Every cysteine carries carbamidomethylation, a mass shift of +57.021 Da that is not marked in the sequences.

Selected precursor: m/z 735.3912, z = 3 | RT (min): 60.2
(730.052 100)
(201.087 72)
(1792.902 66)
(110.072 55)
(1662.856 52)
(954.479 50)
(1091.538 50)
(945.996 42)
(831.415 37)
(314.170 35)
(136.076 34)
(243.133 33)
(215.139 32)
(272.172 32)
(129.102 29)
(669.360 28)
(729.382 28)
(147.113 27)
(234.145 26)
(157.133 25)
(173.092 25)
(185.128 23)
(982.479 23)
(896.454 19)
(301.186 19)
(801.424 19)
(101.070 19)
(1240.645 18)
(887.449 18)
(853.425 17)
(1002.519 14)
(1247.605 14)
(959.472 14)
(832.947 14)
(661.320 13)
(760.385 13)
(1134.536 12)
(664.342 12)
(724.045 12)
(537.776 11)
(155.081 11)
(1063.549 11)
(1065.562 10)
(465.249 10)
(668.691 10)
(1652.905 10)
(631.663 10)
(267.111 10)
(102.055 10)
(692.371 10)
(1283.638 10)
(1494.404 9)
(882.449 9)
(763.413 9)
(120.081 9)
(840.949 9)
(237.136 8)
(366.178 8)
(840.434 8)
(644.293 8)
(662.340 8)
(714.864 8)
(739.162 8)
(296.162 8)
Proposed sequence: EAIVEHVVHVHTSIQQYSK - 90%
Mods: none
Error: +6.0 ppm
Explained intensity: 55%
Bonds covered: 13 of 18
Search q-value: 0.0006
Peak assignments: 201.09 b2; 110.07 immonium H; 1662.86 y14; 954.48 y8; 1091.54 y9; 946.00 y16^2; 314.17 b3; 136.08 immonium Y; 129.10 y1-H2O; 729.38 parent-H2O^3; 147.11 y1; 234.15 y2; 157.13 int(AI-CO); 173.09 a2; 185.13 int(AI); 896.45 y15^2; 101.07 immonium Q; 887.45 y15-H2O^2; 853.43 y7; 1002.52 y17^2; 661.32 b6-H2O; 760.39 b7-H2O; 664.34 y11^2; 668.69 y17^3; 102.06 a1; 692.37 y18^3; 763.41 y13^2; 237.14 int(HV); 366.18 int(VEH); 840.43 b15^2; 296.16 b3-H2O

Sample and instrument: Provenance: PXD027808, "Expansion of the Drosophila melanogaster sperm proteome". The origin of the sample is Drosophila melanogaster. Recorded for this sample: strain: w1118; material: sperm from seminal vesicles; time: 7 days old; medium: cornmeal medium. The sample was digested using trypsin. The peptides were measured on Q Exactive.